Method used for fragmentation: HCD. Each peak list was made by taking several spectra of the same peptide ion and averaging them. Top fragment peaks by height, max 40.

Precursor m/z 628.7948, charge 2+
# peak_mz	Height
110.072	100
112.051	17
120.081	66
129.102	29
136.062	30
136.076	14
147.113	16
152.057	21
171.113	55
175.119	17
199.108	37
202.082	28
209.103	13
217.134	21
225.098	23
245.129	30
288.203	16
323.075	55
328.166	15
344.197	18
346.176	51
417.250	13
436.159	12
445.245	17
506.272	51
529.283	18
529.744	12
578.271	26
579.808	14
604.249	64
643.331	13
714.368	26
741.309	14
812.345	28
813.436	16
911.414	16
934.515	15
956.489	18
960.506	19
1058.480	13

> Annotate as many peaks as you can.
- 110.072: imm H
- 120.081: imm F
- 171.113: a2
- 199.108: b2
- 209.103: internal AH
- 217.134: internal PF-CO
- 225.098: y2-H3PO4
- 245.129: internal PF
- 323.075: y2
- 328.166: b3-H2O
- 344.197: internal PFV
- 346.176: b3
- 417.250: a4
- 436.159: y3
- 445.245: b4
- 506.272: y5-H3PO4
- 529.283: y10-H3PO4 2+
- 529.744: y9 2+
- 578.271: y10 2+
- 579.808: p-H3PO4 2+
- 604.249: y5
- 643.331: y6-H3PO4
- 714.368: y7-H3PO4
- 741.309: y6
- 812.345: y7
- 813.436: y8-H3PO4
- 911.414: y8
- 934.515: b9
- 960.506: y9-H3PO4
- 1058.480: y9

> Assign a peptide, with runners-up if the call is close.
TPFVAHPALHS[Phospho], 0.99

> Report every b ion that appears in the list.
b2, b3, b4 and b9.